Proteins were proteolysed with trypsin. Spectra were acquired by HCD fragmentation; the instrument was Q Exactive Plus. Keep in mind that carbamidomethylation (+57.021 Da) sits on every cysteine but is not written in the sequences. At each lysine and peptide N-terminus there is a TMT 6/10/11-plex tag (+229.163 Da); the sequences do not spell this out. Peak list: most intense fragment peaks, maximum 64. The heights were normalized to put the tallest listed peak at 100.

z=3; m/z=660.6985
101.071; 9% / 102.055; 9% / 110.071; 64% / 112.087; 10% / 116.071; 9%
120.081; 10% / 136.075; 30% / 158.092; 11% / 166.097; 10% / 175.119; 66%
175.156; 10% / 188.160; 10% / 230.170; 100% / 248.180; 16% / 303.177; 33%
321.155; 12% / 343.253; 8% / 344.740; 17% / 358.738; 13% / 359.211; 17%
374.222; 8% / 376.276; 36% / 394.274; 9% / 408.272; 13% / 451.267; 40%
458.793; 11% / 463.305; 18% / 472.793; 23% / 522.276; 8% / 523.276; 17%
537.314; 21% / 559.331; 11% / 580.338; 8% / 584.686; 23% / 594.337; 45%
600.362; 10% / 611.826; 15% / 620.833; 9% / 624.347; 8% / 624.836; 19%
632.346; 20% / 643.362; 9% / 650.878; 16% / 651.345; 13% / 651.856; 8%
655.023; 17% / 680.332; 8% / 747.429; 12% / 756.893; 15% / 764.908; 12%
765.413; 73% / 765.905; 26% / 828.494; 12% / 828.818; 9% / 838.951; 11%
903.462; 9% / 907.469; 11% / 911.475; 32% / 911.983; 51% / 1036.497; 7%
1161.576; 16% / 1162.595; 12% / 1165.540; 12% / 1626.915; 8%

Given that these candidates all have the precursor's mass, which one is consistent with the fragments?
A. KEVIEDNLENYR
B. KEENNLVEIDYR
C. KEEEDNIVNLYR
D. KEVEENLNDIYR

Option D.

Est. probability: 99%
Assignments:
mz,ion
175.119,y1
451.267,y3
680.332,y5
907.469,y7
1036.497,y8
1165.540,y9
358.738,b2++
408.272,b3++
472.793,b4++
537.314,b5++
594.337,b6++
650.878,b7++
765.413,b9++
158.092,y1-NH3
321.155,y2-NH3
756.893,b9-NH3++
655.023,precursor-NH3+++
102.055,imm(E)
112.087,imm(R-NH3)
136.075,imm(Y)
230.170,cleaved tag